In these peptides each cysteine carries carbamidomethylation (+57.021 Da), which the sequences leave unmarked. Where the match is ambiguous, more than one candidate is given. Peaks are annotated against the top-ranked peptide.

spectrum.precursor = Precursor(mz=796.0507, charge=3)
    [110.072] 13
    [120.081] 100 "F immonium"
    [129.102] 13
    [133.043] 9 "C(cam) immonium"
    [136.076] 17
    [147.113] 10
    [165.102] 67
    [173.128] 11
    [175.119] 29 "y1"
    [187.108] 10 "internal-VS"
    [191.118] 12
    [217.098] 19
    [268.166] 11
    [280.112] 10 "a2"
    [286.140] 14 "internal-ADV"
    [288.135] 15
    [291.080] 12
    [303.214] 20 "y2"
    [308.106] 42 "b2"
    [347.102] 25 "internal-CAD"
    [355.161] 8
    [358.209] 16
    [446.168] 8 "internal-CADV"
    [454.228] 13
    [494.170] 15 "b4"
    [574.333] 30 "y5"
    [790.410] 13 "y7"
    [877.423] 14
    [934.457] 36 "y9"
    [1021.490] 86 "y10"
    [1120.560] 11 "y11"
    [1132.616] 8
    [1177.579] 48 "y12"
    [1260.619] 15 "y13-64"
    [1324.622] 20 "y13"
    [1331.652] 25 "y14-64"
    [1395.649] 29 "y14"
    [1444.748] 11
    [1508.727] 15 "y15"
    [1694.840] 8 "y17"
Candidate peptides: {"FCADVVSVLAM[+15.9949]GVSGSTDAAEKR": "99%"}
Elemental formula: C99H164N28O36S2; Monoisotopic mass: 2385.1304 Da; Error: -0.1 ppm; Backbone bonds with an ion: 14 of 22

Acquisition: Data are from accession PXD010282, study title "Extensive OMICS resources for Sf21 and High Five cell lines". Species listed for the study: Spodoptera frugiperda and Trichoplusia ni. Sample conditions: strain: Sf21; material: cells; extract: tryptic peptides, high pH reversed-phase prefractionated; method: MaxQuant Andromeda peak list, HCD FTMS. Digestion protease: trypsin. Multiply charged fragments may be listed at their singly charged m/z, since the data were charge-deconvoluted.